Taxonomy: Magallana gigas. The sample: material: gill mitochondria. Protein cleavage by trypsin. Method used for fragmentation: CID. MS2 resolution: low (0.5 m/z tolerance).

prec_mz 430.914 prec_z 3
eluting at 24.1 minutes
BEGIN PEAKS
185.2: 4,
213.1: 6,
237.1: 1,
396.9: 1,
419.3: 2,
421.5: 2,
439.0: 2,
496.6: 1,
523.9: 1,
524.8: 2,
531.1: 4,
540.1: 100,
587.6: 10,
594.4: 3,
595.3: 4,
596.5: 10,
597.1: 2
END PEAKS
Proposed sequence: VLSDSSLTNVKK
Certainty: highly likely
Modified residues: none | Formula: C55H99N15O20 | Intensity explained: 85% | Bond coverage: 3 of 11 | Neutral mass: 1289.720 Da
Peak assignments: 540.1 y10^2, 596.5 y11^2, 587.6 y11-18^2, 213.1 b2, 185.2 a2, 439.0 y8^2